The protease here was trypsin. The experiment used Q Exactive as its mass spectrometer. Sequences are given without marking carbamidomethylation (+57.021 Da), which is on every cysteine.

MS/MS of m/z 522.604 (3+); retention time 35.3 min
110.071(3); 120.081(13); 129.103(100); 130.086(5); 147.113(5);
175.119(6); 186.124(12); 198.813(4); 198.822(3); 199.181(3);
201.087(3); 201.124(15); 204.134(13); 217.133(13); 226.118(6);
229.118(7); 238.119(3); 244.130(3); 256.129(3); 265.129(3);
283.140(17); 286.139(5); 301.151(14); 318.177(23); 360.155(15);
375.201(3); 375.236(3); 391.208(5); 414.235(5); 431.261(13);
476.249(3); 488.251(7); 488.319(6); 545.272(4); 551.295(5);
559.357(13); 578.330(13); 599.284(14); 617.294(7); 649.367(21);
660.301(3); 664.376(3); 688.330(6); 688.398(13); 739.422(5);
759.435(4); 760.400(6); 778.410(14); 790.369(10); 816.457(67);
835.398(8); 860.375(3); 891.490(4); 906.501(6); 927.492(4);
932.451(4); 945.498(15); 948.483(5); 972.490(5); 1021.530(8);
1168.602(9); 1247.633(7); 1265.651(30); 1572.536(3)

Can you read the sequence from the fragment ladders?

For the precursor at m/z 522.604 in charge state 3+, the neutral mass is 1564.790 Da.

y ions in order from the C-terminus, measured from water plus a proton (19.018):
y1 147.113: +128.095 = K
y2 204.134: +57.021 = G
y3 318.177: +114.043 = N
y4 431.261: +113.084 = L/I
y5 578.330: +147.069 = F
y6 649.367: +71.037 = A
y7 778.410: +129.043 = E
y8 906.501: +128.091 = K
y9 1021.530: +115.029 = D
y10 1168.602: +147.072 = F
y11 1265.651: +97.049 = P
MH+ minus the last y ion: 300.15 = an unassigned stretch

Series: b; read from: N-terminus; start: a proton (1.007):
b? 301.151: +300.144 = an unassigned stretch
b? 545.272: +244.121 = tentatively F + P, or L/I + M, order unknown
b? 660.301: +115.029 = D

These steps get as far as [gap 300.144]PFDKEAFLNGK, leaving the gaps open. L = Leu or Ile.

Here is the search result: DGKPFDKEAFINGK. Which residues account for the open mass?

DGK weighs 300.143, for the gap of 300.144.
The whole peptide comes to 1564.789 Da, against 1564.790 measured.

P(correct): 99%
Fragment ions: immonium F 120.081; y1-H2O 129.103; y1-NH3 130.086; y1 147.113; y2-H2O 186.124; y2 204.134; b3-H2O 283.140; b3 301.151; y3 318.177; PFD internal 360.155; FIN internal 375.201; y4-NH3 414.235; y4 431.261; KEAF internal 476.249; KPFD internal 488.251; b5 545.272; y5 578.330; PFDKE internal 617.294; y6 649.367; b6 660.301; PFDKEA internal 688.330; y7-H2O 760.400; y7 778.410; y8 906.501; y9 1021.530; y10 1168.602; y11-H2O 1247.633; y11 1265.651
Looks chimeric with: VEGAEALVTR (2+, m/z 522.79): y1 175.119; b2 229.118; b3 286.139; y3 375.236; y4 488.319; y5 559.357; y6 688.398; y7 759.435; y8 816.457; y9 945.498